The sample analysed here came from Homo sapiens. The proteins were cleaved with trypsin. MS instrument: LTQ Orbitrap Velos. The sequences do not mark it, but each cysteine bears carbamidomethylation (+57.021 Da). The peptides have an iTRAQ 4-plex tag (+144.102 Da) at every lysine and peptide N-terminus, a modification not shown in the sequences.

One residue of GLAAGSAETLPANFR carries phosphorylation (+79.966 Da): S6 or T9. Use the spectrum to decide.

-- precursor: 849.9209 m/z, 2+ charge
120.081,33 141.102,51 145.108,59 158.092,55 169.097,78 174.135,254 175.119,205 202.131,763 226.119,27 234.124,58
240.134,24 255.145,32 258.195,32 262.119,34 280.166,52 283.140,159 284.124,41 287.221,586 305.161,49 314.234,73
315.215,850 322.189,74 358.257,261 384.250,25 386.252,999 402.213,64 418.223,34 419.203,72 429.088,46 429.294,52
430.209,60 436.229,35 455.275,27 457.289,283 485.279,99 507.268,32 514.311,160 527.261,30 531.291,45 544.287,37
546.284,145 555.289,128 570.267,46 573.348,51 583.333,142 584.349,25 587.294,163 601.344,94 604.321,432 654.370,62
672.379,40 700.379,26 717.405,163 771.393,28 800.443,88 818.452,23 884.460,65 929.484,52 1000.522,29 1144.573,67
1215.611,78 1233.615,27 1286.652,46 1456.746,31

Site assignment: T9 (GLAAGSAET[+79.9663]LPANFR). The observation of b6 at 601.344 and b7 at 672.379 is consistent with T9 and inconsistent with S6.

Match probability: 95%
Peak annotations:
- F immonium, 120.081
- int PA-CO, 141.102
- intact tag, 145.108
- y1-NH3, 158.092
- int PA, 169.097
- a1, 174.135
- y1, 175.119
- b1, 202.131
- int NF-CO, 234.124
- int NF, 262.119
- int PAN, 283.140
- a2, 287.221
- y2-NH3, 305.161
- b2, 315.215
- y2, 322.189
- a3, 358.257
- b3, 386.252
- y3-H2O, 418.223
- y3-NH3, 419.203
- a4, 429.294
- int PANF, 430.209
- y3, 436.229
- b4, 457.289
- y4, 507.268
- b5, 514.311
- a6, 573.348
- b6-H2O, 583.333
- y5-NH3, 587.294
- b6, 601.344
- y5, 604.321
- b7-H2O, 654.370
- b7, 672.379
- y6-NH3, 700.379
- y6, 717.405
- y7-H3PO4, 800.443
- b9-H3PO4, 884.460
- y8-H3PO4, 929.484
- y9-H3PO4, 1000.522
- y11-H3PO4, 1144.573
- y12-H3PO4, 1215.611
- y13-H3PO4, 1286.652